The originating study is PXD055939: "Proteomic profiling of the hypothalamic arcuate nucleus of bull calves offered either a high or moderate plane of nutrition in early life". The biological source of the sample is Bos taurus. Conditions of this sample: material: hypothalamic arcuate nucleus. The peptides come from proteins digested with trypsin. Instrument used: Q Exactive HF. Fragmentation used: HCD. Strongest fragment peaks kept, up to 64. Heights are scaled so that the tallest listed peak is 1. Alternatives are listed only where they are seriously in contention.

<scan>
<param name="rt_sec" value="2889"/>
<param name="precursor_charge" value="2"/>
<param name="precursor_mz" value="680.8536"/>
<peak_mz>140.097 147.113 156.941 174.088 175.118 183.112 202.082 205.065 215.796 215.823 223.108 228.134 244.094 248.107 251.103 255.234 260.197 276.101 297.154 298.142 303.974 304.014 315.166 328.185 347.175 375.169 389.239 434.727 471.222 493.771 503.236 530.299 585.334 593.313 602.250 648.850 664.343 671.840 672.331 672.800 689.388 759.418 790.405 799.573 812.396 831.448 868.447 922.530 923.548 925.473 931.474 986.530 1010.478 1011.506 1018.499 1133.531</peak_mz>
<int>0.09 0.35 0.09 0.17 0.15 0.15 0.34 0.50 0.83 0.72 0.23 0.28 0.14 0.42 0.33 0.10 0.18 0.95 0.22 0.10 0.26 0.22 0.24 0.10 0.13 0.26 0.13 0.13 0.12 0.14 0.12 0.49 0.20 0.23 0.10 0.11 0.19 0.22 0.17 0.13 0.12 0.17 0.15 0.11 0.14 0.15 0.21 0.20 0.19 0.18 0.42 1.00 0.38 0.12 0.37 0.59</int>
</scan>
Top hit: M(ox)GAVPVM(ox)IPAQSK (confident, 98%)
Modified residues: oxidation on M1 and oxidation on M7
Calculated mass: 1359.6890 Da
Share of listed intensity explained: 37%
Backbone bonds with an ion: 6 of 12
Protein's organism: Bos taurus
Fragment annotation:
147.113  y1
205.065  b2
248.107  a3
276.101  b3
297.154  int PAQ
347.175  a4
375.169  b4
493.771  y9²⁺
530.299  y5
648.850  parent-CH4SO²⁺
671.840  parent-H2O²⁺
672.331  parent-NH3²⁺
790.405  y7
922.530  y9-CH4SO
986.530  y9
Looks chimeric with: AGVDSGDGAELELK (2+), giving b3 228.134, y2 260.197, y3 389.239, y9 931.474, y10 1018.499, y11 1133.531